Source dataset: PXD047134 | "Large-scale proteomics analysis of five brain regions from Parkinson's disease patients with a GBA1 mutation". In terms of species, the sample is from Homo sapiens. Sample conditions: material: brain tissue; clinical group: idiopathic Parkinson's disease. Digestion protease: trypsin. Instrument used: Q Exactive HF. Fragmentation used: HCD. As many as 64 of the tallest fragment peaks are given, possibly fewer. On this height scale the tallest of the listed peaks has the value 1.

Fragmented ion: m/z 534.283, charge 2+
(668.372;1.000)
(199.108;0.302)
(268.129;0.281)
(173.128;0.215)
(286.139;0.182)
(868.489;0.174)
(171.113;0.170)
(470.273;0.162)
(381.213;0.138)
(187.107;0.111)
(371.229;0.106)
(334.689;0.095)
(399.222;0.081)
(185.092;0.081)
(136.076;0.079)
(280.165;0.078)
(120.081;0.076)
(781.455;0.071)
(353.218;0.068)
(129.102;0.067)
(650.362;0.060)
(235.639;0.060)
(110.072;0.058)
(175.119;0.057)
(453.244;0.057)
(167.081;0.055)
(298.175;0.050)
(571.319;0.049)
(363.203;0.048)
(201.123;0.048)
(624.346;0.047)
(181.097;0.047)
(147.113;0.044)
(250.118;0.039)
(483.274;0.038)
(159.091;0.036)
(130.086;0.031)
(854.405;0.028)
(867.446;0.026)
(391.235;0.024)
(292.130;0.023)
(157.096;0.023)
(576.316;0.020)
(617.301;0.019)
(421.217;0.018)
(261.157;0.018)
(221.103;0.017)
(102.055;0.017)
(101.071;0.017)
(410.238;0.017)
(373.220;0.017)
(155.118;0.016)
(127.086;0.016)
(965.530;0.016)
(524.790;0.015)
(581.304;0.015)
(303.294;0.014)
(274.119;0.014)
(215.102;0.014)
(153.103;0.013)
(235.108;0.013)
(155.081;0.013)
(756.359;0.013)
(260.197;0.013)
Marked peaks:
- y1, 147.113
- y2, 261.157
- y5, 576.316
- y7, 867.446
- b2, 201.123
- y1-18, 129.102
- y1-17, 130.086
- a2, 173.128
- immonium Q, 101.071
- immonium Y, 136.076
Best hit: TVYQMALNK (0.90)
Modified residues: none; Monoisotopic mass: 1066.5481 Da; Explained intensity: 12%; Bond coverage: 4 of 8; Source protein: SH3 and multiple ankyrin repeat domains protein 1 (SHANK1, Q9Y566); Protein positions: 813-821; Species: Homo sapiens; Neutral mass: 1066.551 Da
Probably co-isolated: TPSLPTPPTR, charge 2, m/z 533.80; its peaks: y1 175.119, b2 199.108, b3 286.139, y3 373.220, b4 399.222, y4 470.273, y5 571.319, y6 668.372, y7 781.455, y8 868.489